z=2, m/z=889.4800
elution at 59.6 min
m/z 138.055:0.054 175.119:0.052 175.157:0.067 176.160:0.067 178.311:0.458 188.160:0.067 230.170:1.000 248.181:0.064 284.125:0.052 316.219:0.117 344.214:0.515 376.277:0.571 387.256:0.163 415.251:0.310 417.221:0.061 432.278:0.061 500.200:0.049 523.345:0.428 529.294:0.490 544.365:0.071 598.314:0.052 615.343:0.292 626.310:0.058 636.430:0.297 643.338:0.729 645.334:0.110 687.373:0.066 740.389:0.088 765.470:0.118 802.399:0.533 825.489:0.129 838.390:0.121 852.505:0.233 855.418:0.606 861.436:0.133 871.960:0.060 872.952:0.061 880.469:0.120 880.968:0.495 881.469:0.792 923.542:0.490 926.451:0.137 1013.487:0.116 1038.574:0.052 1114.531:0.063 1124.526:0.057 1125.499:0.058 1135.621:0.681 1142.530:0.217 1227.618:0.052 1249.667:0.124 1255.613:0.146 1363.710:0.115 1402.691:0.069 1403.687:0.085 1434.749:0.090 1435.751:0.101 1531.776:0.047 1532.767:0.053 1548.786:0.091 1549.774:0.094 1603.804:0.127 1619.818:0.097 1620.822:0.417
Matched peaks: y1+ = 376.277; y2+ = 523.345; y3+ = 636.430; y4+ = 765.470; y5+ = 852.505; y6+ = 923.542; y7+ = 1038.574; y8+ = 1135.621; y9+ = 1249.667; y10+ = 1363.710; y11+ = 1434.749; b1+ = 344.214; b2+ = 415.251; b3+ = 529.294; b4+ = 643.338; b5+ = 740.389; b6+ = 855.418; b7+ = 926.451; b8+ = 1013.487; b9+ = 1142.530; b10+ = 1255.613; b11+ = 1402.691; b4-NH3+ = 626.310; b6-NH3+ = 838.390; b9-H2O+ = 1124.526; b9-NH3+ = 1125.499; a1+ = 316.219; a2+ = 387.256; a4+ = 615.343; a9+ = 1114.531; a10+ = 1227.618; p-H2O++ = 880.469; p-NH3++ = 880.968; int. PDA = 284.125; int. PDASE = 500.200; cleaved tag = 230.170; p-NH3++ isotope = 881.469; b11+ isotope = 1403.687; y11+ isotope = 1435.751
Proposed peptides:
* [+229.1629]-NANNPDASELFK[+229.1629]	99%
Modifications: a TMT 6/10/11-plex tag on the N-terminus and a TMT 6/10/11-plex tag on K12
Order not shown by the fragments: none

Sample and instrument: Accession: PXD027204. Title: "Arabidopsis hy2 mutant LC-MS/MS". The specimen is from Arabidopsis thaliana. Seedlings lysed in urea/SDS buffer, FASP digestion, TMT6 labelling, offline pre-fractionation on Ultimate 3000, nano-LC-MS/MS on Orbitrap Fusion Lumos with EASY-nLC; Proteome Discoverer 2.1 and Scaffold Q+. Sample details: strain: Col-4; material: seedlings; genotype: wild type; medium: half-strength Murashige and Skoog, 1% sucrose, agar; fraction: 5. Proteins were subjected to digestion with trypsin. Acquisition: HCD on Orbitrap Fusion Lumos.